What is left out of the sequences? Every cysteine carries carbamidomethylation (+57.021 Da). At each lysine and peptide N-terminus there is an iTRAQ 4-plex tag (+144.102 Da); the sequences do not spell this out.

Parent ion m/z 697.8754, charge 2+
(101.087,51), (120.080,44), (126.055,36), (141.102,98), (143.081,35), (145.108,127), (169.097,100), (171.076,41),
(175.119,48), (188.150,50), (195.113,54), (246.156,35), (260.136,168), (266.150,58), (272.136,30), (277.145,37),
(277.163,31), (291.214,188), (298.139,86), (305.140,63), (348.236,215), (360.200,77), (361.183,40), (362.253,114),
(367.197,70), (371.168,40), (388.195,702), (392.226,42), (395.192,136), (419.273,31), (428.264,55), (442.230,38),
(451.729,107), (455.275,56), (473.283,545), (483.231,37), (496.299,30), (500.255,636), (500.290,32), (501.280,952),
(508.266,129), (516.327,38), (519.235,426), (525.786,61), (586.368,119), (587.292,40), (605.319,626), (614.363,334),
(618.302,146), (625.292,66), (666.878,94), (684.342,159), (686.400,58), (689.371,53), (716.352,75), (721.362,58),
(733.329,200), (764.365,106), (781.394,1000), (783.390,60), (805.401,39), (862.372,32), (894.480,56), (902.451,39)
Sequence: DQLLPPSPNNR
ID confidence: 99%
Lower-ranked matches: -
Modifications: only the fixed ones | Monoisotopic mass: 1393.7436 Da | Error: -5.2 ppm | Bonds covered: 8 of 10 | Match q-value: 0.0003 | Taxon: Homo sapiens | Measured neutral mass: 1393.736 Da | Residues the ladder does not order: P8-N10
Ions assigned: {"y7": 781.394, "b3": 501.280, "b2": 388.195, "y4": 500.255, "a3": 473.283, "b4": 614.363, "b1": 260.136, "y6": 684.342, "cleaved tag": 145.108, "a4": 586.368, "y7-17": 764.365, "a2": 360.200, "y8": 894.480, "int PP": 195.113, "precursor-17(2+)": 689.371, "y1": 175.119, "y5": 587.292, "b2-17": 371.168, "y4-17": 483.231, "y2-17": 272.136}

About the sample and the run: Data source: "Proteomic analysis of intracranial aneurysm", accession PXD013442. Origin (species): Homo sapiens. Conditions of this sample: material: brain vessel tissue; groups in itraq mix: control and three intracranial aneurysm subgroups (pooled). Protease: trypsin. Precursors were fragmented using HCD; instrument: LTQ Orbitrap.